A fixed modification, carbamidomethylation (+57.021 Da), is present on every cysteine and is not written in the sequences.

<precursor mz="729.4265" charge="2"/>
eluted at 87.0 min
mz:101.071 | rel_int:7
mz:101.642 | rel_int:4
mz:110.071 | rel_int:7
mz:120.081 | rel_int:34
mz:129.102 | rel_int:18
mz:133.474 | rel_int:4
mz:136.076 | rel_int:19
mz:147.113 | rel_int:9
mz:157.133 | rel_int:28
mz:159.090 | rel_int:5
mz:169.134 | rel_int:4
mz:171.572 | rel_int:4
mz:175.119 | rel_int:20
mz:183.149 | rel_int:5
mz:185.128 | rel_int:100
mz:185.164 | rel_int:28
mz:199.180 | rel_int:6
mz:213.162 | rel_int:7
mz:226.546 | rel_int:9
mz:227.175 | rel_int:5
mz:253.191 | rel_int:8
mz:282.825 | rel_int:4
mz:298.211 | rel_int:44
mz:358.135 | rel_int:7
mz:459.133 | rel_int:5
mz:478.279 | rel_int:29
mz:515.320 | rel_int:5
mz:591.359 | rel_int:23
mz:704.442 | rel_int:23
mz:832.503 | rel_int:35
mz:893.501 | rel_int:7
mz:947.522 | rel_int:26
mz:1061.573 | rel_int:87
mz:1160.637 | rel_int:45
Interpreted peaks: 175.119 y1 +R, 478.279 y4 +GFV, 591.359 y5 +L, 704.442 y6 +L, 832.503 y7 +Q, 947.522 y8 +D, 1061.573 y9 +N, 1160.637 y10 +V, 185.128 b2 +LA, 298.211 b3 +L, 157.133 a2, 199.180 internal LL-28, 227.175 internal LL, 358.135 internal NDQ, 101.071 immonium Q, 120.081 immonium F
Call: LALVNDQLLGFVR
Probability: 99%
PTMs: none; Formula: C67H112N18O18; Protein: Sister chromatid cohesion protein PDS5 homolog A (PDS5A, Q29RF7); Protein positions: 392-404; Observed mass: 1456.838 Da; Residues the ladder does not order: L1-A2, G10-V12

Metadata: The biological material was derived from Homo sapiens. Conditions of this sample: clinical group: rheumatoid arthritis; material: CD8+ T cells; treatment: tocilizumab; time: 4 months; method: LC-MS/MS Q Exactive. Precursors were fragmented using HCD.